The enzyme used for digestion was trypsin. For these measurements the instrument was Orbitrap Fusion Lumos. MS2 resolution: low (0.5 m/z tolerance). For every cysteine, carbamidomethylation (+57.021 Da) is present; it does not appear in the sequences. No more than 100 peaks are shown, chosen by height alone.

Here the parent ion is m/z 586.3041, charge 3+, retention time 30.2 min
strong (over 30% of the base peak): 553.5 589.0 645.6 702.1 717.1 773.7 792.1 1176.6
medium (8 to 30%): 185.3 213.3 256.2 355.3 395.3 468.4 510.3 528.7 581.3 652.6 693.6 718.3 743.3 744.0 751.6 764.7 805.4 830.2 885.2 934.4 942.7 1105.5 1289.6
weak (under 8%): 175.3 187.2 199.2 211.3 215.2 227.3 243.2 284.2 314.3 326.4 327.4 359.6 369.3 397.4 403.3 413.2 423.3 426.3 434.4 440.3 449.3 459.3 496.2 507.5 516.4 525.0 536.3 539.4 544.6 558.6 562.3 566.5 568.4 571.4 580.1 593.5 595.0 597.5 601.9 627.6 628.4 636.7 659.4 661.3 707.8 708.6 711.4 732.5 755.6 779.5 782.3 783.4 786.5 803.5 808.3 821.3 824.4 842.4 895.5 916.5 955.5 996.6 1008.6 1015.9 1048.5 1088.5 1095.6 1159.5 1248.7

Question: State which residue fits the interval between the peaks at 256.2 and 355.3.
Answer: That is a gap of 99.1, so it matches valine (V) (residue mass 99.1).

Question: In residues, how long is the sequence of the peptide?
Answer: Peptide length = 17 residues.

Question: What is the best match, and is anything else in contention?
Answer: {"AAIVILAGNESHADYGR": "confident, 99%"}

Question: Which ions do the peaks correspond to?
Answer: [(175.3, "y1"), (395.3, "y3"), (510.3, "y4"), (581.3, "y5"), (718.3, "y6"), (805.4, "y7"), (934.4, "y8"), (1048.5, "y9"), (1105.5, "y10"), (553.5, "y10^2"), (1176.6, "y11"), (1289.6, "y12"), (645.6, "y12^2"), (702.1, "y13^2"), (751.6, "y14^2"), (256.2, "b3"), (355.3, "b4"), (652.6, "b7"), (792.1, "b16^2"), (589.0, "y11^2 or b12^2")]

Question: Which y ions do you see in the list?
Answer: y1, y3, y4, y5, y6, y7, y8, y9, y10, y11, y12, y13 and y14.

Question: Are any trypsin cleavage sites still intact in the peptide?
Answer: Zero.